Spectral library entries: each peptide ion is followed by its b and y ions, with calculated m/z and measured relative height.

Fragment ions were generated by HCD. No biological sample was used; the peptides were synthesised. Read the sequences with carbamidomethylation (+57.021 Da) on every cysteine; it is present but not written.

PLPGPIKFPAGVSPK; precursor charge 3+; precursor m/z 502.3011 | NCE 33
[
147.113,15 [y1]
211.144,35 [b2]
244.166,28 [y2]
328.192,28 [y7²⁺]
331.198,27 [y3]
365.218,19 [b4]
401.727,3 [y8²⁺]
425.763,3 [b8²⁺]
465.774,3 [y9²⁺]
487.287,10 [y5]
558.325,12 [y6]
570.842,17 [y11²⁺]
575.355,3 [b6]
599.353,28 [y12²⁺]
631.369,3 [b13²⁺]
647.880,100 [y13²⁺]
655.377,45 [y7]
704.422,3 [y14²⁺]
802.446,23 [y8]
930.541,13 [y9]
1043.625,4 [y10]
]

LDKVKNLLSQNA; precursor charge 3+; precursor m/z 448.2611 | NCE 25
[
204.098,29 [y2]
229.118,32 [b2]
292.692,2 [b5²⁺]
332.156,1 [y3]
349.713,4 [b6²⁺]
357.213,12 [b3]
406.255,26 [b7²⁺]
419.188,2 [y4]
456.282,30 [b4]
462.797,100 [b8²⁺]
506.314,65 [b9²⁺]
557.833,3 [y10²⁺]
570.343,88 [b10²⁺]
584.377,6 [b5]
615.346,4 [y11²⁺]
627.364,57 [b11²⁺]
698.420,9 [b6]
811.504,30 [b7]
924.588,19 [b8]
1011.620,4 [b9]
1139.678,1 [b10]
]

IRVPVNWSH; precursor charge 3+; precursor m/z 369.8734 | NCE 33
[
156.077,74 [y1]
185.134,3 [b3²⁺]
233.660,3 [b4²⁺]
243.109,42 [y2]
270.192,50 [b2]
369.261,100 [b3]
429.188,7 [y3]
466.314,2 [b4]
543.231,9 [y4]
565.382,7 [b5]
642.299,1 [y5]
679.425,2 [b6]
]

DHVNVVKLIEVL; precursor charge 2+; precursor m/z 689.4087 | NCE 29
[
132.102,13 [y1]
231.170,29 [y2]
253.093,100 [b2]
352.162,54 [b3]
360.213,8 [y3]
396.722,2 [b7²⁺]
453.264,20 [b8²⁺]
466.204,18 [b4]
473.297,2 [y4]
509.806,11 [b9²⁺]
565.273,35 [b5]
574.327,43 [b10²⁺]
586.381,1 [y5]
623.861,58 [b11²⁺]
631.895,8 [y11²⁺]
664.341,50 [b6]
714.476,9 [y6]
792.436,8 [b7]
813.544,11 [y7]
905.520,13 [b8]
912.613,3 [y8]
1018.604,16 [b9]
1026.656,15 [y9]
1125.724,10 [y10]
1147.647,15 [b10]
1246.715,2 [b11]
]

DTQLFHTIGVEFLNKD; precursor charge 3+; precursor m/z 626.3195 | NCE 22
[
134.045,43 [y1]
217.082,44 [b2]
376.183,50 [y3]
383.193,34 [y6²⁺]
489.267,26 [y4]
636.335,100 [y5]
710.367,47 [y12²⁺]
765.378,71 [y6]
766.909,97 [y13²⁺]
830.938,58 [y14²⁺]
921.468,44 [y8]
1013.505,49 [b9]
]

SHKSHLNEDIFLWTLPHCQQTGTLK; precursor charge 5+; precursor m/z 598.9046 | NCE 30
[
147.113,10 [y1]
225.098,21 [b2]
260.160,2 [y5²⁺]
260.197,6 [y2]
361.245,3 [y3]
418.266,3 [y4]
467.230,5 [b8²⁺]
519.314,3 [y5]
524.744,64 [b9²⁺]
536.764,22 [y9²⁺]
581.286,81 [b10²⁺]
585.290,100 [y10²⁺]
641.832,19 [y11²⁺]
654.820,65 [b11²⁺]
690.368,4 [b6]
692.356,37 [y12²⁺]
711.362,28 [b12²⁺]
775.431,5 [y7]
785.396,41 [y13²⁺]
805.411,5 [y20³⁺]
841.938,12 [y14²⁺]
935.461,11 [y8]
1048.481,3 [b9]
1072.520,4 [y9]
1161.565,3 [b10]
1169.573,16 [y10]
]

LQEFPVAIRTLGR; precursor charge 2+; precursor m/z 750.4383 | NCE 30
[
175.119,24 [y1]
232.140,4 [y2]
242.150,46 [b2]
371.193,49 [b3]
446.272,11 [y4]
491.811,24 [y9²⁺]
518.261,11 [b4]
565.346,100 [y10²⁺]
602.373,3 [y5]
629.867,12 [y11²⁺]
693.896,13 [y12²⁺]
714.382,2 [b6]
786.494,4 [y7]
885.563,3 [y8]
982.616,24 [y9]
1054.604,5 [b9]
1129.684,6 [y10]
1155.652,2 [b10]
1258.727,8 [y11]
1325.758,12 [b12]
]

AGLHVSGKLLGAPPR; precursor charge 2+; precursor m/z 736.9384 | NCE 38
[
175.119,44 [y1]
242.150,7 [b3]
272.172,9 [y2]
369.224,26 [y3]
379.209,51 [b4]
478.277,18 [b5]
497.283,9 [y5]
565.309,8 [b6]
610.367,14 [y6]
616.367,7 [y12²⁺]
723.451,16 [y7]
908.568,16 [y9]
995.600,100 [y10]
1094.668,66 [y11]
]

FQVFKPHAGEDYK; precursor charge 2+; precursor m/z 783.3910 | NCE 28
[
147.113,6 [y1]
276.134,89 [b2]
310.176,46 [y2]
375.203,51 [b3]
425.203,6 [y3]
522.271,11 [b4]
522.759,3 [y9²⁺]
596.293,5 [y10²⁺]
611.267,9 [y5]
628.807,20 [b11²⁺]
645.828,26 [y11²⁺]
650.366,4 [b5]
682.304,13 [y6]
709.857,10 [y12²⁺]
710.338,12 [b12²⁺]
819.363,7 [y7]
884.478,6 [b7]
916.416,100 [y8]
955.515,4 [b8]
1044.511,22 [y9]
1141.579,5 [b10]
1191.579,37 [y10]
1256.606,34 [b11]
1290.648,32 [y11]
1419.669,5 [b12]
]

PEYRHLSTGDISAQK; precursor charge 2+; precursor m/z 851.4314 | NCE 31
[
147.113,34 [y1]
227.103,14 [b2]
275.171,35 [y2]
346.208,28 [y3]
433.241,53 [y4]
578.773,74 [b10²⁺]
635.315,30 [b11²⁺]
678.831,33 [b12²⁺]
714.349,39 [b13²⁺]
738.384,79 [y13²⁺]
778.379,55 [b14²⁺]
796.410,27 [b6]
819.421,23 [y8]
906.453,17 [y9]
1156.538,100 [b10]
1269.622,31 [b11]
1312.697,11 [y12]
1427.691,40 [b13]
]

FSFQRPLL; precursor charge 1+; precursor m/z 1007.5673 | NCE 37
[
235.108,77 [b2]
245.186,22 [y2]
342.239,58 [y3]
510.235,23 [b4]
666.336,100 [b5]
876.473,24 [b7]
]

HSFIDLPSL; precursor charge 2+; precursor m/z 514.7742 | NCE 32
[
110.071,22 [H immonium]
132.102,19 [y1]
219.134,17 [y2]
225.098,23 [b2]
316.187,67 [y3]
372.167,11 [b3]
485.251,14 [b4]
600.278,90 [b5]
713.362,100 [b6]
897.446,6 [b8]
]